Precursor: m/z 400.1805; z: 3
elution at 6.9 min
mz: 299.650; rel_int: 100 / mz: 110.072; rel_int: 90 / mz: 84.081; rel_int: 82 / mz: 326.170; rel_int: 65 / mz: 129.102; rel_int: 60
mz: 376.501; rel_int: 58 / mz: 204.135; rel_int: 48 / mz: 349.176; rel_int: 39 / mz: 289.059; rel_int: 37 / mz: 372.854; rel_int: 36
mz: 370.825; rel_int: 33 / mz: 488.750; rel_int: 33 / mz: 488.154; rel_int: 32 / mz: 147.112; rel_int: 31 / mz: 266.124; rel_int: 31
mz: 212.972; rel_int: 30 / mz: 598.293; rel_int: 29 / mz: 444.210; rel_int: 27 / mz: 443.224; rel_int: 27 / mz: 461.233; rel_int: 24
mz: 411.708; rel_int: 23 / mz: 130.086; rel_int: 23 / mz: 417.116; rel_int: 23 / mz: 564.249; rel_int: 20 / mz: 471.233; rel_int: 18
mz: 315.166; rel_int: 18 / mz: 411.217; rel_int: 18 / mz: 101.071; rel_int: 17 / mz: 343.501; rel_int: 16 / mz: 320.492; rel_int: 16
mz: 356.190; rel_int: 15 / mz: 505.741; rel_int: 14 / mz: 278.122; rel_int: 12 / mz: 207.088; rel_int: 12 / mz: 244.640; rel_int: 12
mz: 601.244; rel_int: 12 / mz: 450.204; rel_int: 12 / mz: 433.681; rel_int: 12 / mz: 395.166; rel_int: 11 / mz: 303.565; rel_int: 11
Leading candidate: AC[+47.9847]HQLHQEGK
Reliability: strong, 90%
Other possibilities: none found
PTMs: trioxidation on C2
Molecular formula: C47H75N17O18S
Bonds covered: 8 of 9
Observed mass: 1197.520 Da
Assigned peaks: 299.650 = y5++, 110.072 = imm. H, 84.081 = imm. K-NH3, 326.170 = y8+++, 129.102 = y1-H2O, 376.501 = y9+++, 204.135 = y2, 289.059 = int(C[+47.9847]H), 488.750 = y8++, 488.154 = b4, 147.112 = y1, 266.124 = int(HQ), 598.293 = y5, 444.210 = y4-NH3, 443.224 = y4-H2O, 461.233 = y4, 411.708 = y7-NH3++, 130.086 = y1-NH3, 417.116 = int(C[+47.9847]HQ), 564.249 = y9++, 315.166 = y3-H2O, 411.217 = y7-H2O++, 101.071 = imm. Q, 356.190 = y6++, 601.244 = b5, 433.681 = b7++, 395.166 = int(HQE)

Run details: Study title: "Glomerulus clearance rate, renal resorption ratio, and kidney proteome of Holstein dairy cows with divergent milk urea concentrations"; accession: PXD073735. The biological material was derived from Bos taurus. Experimental condition: strain: German Holstein; material: kidney cortex and medulla; medium: total mixed ration, 15% crude protein. Digestion: trypsin. The instrument in this experiment was Q Exactive HF.